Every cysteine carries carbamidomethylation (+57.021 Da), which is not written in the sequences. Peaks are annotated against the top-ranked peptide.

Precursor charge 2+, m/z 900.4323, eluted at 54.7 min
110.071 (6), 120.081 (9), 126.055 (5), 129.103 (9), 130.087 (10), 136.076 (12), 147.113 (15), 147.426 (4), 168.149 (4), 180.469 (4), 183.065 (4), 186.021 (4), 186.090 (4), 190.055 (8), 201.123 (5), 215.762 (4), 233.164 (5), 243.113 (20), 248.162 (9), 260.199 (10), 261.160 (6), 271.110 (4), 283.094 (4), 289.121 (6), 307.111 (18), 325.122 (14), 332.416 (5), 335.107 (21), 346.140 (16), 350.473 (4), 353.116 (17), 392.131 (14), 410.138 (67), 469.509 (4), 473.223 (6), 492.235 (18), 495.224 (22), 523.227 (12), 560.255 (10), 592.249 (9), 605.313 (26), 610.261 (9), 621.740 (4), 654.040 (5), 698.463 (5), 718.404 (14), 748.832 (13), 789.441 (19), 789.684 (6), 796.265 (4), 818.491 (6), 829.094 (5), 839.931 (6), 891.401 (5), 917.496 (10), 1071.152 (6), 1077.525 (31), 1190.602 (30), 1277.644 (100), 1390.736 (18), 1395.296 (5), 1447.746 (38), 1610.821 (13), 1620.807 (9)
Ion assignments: 129.103 y1-H2O, 130.087 y1-NH3, 136.076 imm. Y, 147.113 y1, 190.055 b1, 201.123 internal IS, 248.162 y2, 289.121 b2-CH4SO, 325.122 a2, 335.107 b2-H2O, 346.140 b3-CH4SO, 353.116 b2, 392.131 b3-H2O, 410.138 b3, 473.223 internal LCQA, 492.235 y4, 523.227 b4, 592.249 b5-H2O, 605.313 y5, 610.261 b5, 718.404 y6, 789.441 y7, 917.496 y8, 1077.525 y9, 1190.602 y10, 1277.644 y11, 1390.736 y12, 1447.746 y13, 1610.821 y14
Proposed peptide: (+42.01)-M(+15.99)YGISLCQAILDETK 99%
Precursor error: +1.1 ppm
Bond coverage: 13 of 14
Protein match: Annexin A1 (ANXA1, P04083)
Organism: Homo sapiens
Neutral mass: 1798.850 Da
Residues the ladder does not order: D12-E13

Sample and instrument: This sample is of Homo sapiens origin. Peptides were produced with trypsin as the protease. Fragmentation method: HCD.